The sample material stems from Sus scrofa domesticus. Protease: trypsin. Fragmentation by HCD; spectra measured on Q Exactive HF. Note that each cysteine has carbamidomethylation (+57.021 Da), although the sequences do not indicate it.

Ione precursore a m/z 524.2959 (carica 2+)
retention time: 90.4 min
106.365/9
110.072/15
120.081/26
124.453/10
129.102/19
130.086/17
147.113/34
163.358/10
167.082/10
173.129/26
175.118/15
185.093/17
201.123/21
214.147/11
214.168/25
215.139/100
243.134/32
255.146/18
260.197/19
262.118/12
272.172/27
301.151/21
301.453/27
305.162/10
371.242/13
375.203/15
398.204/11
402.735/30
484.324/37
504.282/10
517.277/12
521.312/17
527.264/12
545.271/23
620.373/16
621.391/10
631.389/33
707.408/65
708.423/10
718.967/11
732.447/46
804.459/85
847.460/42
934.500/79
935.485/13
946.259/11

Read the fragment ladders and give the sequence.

Converting the precursor at m/z 524.2959 (2+) to neutral mass gives 1046.577 Da.

y series | from C-terminus | start H2O + H+ (19.018):
y1 175.118: +156.100 = R
y2 272.172: +97.054 = P
y3 371.242: +99.070 = V
y4 484.324: +113.082 = L/I
y5 631.389: +147.065 = F
y6 732.447: +101.058 = T
y7 847.460: +115.013 = D
y8 934.500: +87.040 = S
Intact peptide (MH+) less the final y ion: 113.08 = L/I

The matching sequence is ISDTFLVPR, which has a calculated mass of 1046.576 Da. Caveat: nothing in these steps tells L from I.

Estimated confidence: firm, 99%
Annotation:
| m/z | ion |
|---|---|
| 934.500 | y8 |
| 732.447 | y6 |
| 847.460 | y7 |
| 484.324 | y4 |
| 631.389 | y5 |
| 272.172 | y2 |
| 173.129 | a2 |
| 120.081 | immonium F |
| 201.123 | b2 |
| 255.146 | y2-NH3 |
| 175.118 | y1 |
| 371.242 | y3 |